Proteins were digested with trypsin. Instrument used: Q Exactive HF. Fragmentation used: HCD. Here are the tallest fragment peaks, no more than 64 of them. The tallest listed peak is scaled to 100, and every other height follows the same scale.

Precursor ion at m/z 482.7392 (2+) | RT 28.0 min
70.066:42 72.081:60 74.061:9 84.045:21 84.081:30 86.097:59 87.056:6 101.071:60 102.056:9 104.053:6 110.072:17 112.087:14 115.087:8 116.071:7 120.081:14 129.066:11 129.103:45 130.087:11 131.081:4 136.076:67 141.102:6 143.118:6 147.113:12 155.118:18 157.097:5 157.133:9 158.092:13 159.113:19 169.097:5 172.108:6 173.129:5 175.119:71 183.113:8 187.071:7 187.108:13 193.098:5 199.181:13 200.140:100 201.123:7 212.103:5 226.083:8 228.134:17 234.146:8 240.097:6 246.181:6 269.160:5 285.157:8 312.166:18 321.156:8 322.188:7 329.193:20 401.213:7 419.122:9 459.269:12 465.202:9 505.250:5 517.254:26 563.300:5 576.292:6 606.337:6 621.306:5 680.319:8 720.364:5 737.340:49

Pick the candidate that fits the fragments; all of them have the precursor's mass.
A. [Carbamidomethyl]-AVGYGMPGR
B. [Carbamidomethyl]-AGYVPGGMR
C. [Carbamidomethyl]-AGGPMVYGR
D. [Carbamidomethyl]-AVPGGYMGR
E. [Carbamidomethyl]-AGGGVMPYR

A fits best. Number of matched b and y ions: 8 for A, 3 for B, 2 for C, 4 for D and 2 for E.

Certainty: fairly confident
Peak identities:
a2	200.140
y1	175.119
imm Y	136.076
imm V	72.081
a1	101.071
y7	737.340
int VG-CO	129.103
imm P	70.066
y5	517.254
y3	329.193
y3-NH3	312.166
b2	228.134
imm R-NH3	112.087
y1-NH3	158.092
b1	129.066
b3	285.157
y6	680.319
imm M	104.053
int VG	157.097